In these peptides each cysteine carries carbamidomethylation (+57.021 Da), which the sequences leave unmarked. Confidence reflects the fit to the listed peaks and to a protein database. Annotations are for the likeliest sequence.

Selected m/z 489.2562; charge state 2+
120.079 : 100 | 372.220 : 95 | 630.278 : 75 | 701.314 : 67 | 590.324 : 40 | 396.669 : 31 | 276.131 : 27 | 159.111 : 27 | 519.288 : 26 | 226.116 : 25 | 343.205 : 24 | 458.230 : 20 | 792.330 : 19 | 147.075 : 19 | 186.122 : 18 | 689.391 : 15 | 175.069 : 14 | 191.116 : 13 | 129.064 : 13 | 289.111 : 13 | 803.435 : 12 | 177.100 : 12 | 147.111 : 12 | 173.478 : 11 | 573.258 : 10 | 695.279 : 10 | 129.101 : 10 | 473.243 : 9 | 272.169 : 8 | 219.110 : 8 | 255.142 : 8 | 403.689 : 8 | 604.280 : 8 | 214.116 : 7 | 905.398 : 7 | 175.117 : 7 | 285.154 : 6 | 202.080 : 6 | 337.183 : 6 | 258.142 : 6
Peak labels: {"immonium F": 120.079, "y1-H2O": 129.101, "a2": 147.075, "y1": 147.111, "b2": 175.069, "internal NV-CO": 186.122, "internal AF-CO": 191.116, "internal SN": 202.080, "internal NV": 214.116, "internal AF": 219.110, "internal PQ": 226.116, "y2-NH3": 258.142, "internal NVA": 285.154, "b3": 289.111, "y3": 372.220, "y4": 519.288, "y5": 590.324, "y6": 689.391, "y7": 803.435}
Putative peptide: SSNVAFPQK
Confidence: 0.99
PTMs: none
Molecular formula: C43H68N12O14
Theoretical neutral mass: 976.4978 Da
Measured neutral mass: 976.498 Da

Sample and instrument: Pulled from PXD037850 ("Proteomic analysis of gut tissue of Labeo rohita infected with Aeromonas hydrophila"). Organism of origin: Labeo rohita. Conditions of this sample: material: intestine tissue; treatment: vehicle (PBS injection); time: 48 hours post infection. Protease for the digest: trypsin. Acquisition details: instrument Orbitrap Fusion, fragmentation HCD.